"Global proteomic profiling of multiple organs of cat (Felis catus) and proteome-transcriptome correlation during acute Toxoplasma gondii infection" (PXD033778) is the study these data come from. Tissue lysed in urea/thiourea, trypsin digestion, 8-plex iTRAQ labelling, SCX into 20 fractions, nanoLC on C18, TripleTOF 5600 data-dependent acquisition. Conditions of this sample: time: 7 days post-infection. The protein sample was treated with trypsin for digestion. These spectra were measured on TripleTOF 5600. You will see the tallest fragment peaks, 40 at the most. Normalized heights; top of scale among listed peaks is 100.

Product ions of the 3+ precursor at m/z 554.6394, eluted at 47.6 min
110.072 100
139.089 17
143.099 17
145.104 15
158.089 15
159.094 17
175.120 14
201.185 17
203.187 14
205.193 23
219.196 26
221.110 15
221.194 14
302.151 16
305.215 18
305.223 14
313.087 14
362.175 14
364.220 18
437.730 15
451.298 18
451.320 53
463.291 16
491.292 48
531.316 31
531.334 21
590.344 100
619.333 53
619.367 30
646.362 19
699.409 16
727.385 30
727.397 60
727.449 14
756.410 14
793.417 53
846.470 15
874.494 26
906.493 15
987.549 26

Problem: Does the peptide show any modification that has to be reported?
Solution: Yes (an iTRAQ 8-plex tag on the N-terminus).

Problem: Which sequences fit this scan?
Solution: (itraq8)-WQHLFDVIGSR (0.99)

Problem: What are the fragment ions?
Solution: y1 at 175.120; y5 at 531.334; y6 at 646.362; y7 at 793.417; y8 at 906.493; b1 at 491.292; b3 at 756.410; y1-NH3 at 158.089; y3-NH3 at 302.151; a1 at 463.291; immonium H at 110.072; immonium W at 159.094; tag ion at 305.215